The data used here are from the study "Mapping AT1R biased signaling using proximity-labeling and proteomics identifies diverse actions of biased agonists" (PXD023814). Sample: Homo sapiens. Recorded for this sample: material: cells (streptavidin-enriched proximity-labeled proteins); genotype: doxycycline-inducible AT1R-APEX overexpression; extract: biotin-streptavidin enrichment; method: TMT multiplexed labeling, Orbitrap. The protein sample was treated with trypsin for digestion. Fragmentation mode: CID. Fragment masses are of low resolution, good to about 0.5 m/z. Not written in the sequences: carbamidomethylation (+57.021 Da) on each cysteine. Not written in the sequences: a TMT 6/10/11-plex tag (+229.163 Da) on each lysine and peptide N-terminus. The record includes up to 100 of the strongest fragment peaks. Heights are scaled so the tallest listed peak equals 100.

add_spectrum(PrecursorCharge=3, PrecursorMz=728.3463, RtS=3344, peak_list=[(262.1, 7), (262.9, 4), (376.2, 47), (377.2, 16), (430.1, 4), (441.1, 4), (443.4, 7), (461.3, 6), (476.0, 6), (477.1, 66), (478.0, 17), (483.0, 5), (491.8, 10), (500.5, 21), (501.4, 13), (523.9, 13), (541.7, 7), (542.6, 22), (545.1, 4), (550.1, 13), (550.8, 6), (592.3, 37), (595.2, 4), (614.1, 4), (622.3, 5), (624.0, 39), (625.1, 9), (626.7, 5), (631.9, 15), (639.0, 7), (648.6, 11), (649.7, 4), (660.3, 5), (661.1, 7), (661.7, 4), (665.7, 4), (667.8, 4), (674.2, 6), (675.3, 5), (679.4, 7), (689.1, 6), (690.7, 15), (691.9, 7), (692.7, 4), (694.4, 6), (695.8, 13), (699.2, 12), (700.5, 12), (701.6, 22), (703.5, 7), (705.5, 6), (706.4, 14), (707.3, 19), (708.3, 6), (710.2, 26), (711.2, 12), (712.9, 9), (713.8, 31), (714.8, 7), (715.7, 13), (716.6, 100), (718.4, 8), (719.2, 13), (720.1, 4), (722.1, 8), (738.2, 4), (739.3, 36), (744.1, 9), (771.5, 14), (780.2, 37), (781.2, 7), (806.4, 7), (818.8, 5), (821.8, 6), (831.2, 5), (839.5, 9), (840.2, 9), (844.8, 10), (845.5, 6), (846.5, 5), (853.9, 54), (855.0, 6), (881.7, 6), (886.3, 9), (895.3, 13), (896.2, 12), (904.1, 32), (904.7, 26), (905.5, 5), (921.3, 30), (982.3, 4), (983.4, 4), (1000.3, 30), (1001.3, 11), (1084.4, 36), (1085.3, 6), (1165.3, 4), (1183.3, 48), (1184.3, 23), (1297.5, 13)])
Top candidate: EADSSSDYVNM[Oxidation]DFTK
P(correct): 0.99
Modifications: oxidation on M11 | Calculated monoisotopic mass: 2182.0142 Da | Error: +1.3 ppm | Backbone bonds with an ion: 12 of 14 | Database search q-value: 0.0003 | From protein: Insulin receptor substrate 4 (IRS4, O14654) | Protein positions: 914-928 | Order not shown by the fragments: E1-A2
Fragment assignments: y1 at 376.2 | y1 iso1 at 377.2 | b2 at 430.1 | y2 at 477.1 | y2 iso1 at 478.0 | y6^2+ at 500.5 | b8^2+ at 542.6 | b3 at 545.1 | y7^2+ at 550.1 | b9^2+ at 592.3 | b4-H2O at 614.1 | y3 at 624.0 | y3 iso1 at 625.1 | y8^2+ at 631.9 | y9^2+ at 689.1 | b11-H2O^2+ at 713.8 | b5 at 719.2 | b5 iso1 at 720.1 | y4 at 739.3 | b12^2+ at 780.2 | b13-H2O^2+ at 844.8 | b13^2+ at 853.9 | y5 at 886.3 | b14-H2O^2+ at 895.3 | b14^2+ at 904.1 | b7 at 921.3 | y6-H2O at 982.3 | y6 at 1000.3 | y6 iso1 at 1001.3 | b8 at 1084.4 | b8 iso1 at 1085.3 | b9-H2O at 1165.3 | b9 at 1183.3 | b9 iso1 at 1184.3 | b10 at 1297.5